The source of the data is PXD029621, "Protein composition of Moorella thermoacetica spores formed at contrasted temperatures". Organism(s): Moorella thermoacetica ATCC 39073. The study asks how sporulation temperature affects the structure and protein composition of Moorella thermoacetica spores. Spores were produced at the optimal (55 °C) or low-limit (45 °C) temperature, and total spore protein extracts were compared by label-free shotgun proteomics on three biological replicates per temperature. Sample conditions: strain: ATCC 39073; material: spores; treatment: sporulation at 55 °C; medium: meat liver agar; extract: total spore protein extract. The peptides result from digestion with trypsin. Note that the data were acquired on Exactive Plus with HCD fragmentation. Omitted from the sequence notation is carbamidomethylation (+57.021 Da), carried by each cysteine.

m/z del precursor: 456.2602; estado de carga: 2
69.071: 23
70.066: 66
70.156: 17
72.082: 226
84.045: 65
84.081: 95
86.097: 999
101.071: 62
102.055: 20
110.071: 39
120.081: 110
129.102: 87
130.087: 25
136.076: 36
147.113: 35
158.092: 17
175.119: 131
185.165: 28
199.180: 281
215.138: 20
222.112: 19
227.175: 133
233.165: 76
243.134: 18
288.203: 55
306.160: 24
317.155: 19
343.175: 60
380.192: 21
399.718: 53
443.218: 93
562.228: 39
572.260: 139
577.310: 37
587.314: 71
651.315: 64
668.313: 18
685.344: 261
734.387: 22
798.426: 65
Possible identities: {"ILIEHMR": "secure"}
Chemical formula: C40H70N12O10S | Mass error: -0.0 ppm | Matched intensity: 67% | Backbone bonds with an ion: 6 of 6 | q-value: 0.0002 | Measured neutral mass: 910.506 Da
Marked peaks: 86.097 -> immonium L/I, 199.180 -> a2, 685.344 -> y5, 572.260 -> y4, 227.175 -> b2, 175.119 -> y1, 443.218 -> y3, 84.045 -> immonium E-H2O, 798.426 -> y6, 343.175 -> y5²⁺, 399.718 -> y6²⁺, 110.071 -> immonium H, 306.160 -> y2, 380.192 -> internal IEH, 102.055 -> immonium E, 215.138 -> internal IE-CO, 668.313 -> y5-NH3, 243.134 -> internal IE, 158.092 -> y1-NH3